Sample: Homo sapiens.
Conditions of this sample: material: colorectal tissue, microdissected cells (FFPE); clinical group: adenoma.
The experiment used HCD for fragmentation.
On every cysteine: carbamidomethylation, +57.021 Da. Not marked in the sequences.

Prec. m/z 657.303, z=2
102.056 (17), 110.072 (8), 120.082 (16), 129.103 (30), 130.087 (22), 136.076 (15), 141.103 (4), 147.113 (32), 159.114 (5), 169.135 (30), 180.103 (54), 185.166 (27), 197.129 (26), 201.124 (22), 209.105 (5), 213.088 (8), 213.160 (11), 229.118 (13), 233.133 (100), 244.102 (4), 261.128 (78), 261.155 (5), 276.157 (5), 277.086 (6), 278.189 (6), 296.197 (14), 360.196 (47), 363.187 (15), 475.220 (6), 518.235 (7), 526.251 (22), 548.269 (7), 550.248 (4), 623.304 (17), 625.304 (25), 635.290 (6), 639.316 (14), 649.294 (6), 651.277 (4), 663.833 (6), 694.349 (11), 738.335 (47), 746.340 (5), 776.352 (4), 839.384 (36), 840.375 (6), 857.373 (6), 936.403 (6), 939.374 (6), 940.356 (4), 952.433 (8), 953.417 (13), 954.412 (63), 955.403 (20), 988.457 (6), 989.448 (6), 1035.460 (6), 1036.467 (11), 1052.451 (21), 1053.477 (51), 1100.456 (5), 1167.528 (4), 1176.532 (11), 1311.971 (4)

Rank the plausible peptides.
#1 M(+15.99)LVDTPDYSEK (confidence 0.99)

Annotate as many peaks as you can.
102.056 (Imm-E); 129.103 (y1-H2O); 130.087 (y1-NH3); 136.076 (Imm-Y); 147.113 (y1); 185.166 (internal-LV-CO); 197.129 (b2-CH4SO); 213.088 (internal-PD); 213.160 (internal-LV); 233.133 (a2); 261.128 (b2); 276.157 (y2); 296.197 (b3-CH4SO); 360.196 (b3); 363.187 (y3); 475.220 (b4); 518.235 (y9-H2O^2); 526.251 (y4); 625.304 (parent-CH4SO^2); 738.335 (y6); 839.384 (y7); 936.403 (y8-H2O); 954.412 (y8); 1035.460 (y9-H2O); 1036.467 (y9-NH3); 1053.477 (y9)

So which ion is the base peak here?
The peak at m/z 233.133 is a2: the first 2 residues (ML), charge 1+, minus CO.

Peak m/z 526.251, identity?
The annotation at m/z 526.251 is y4, which stands for the last 4 residues (YSEK), charge 1+.

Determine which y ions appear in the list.
y1, y2, y3, y4, y6, y7, y8 and y9.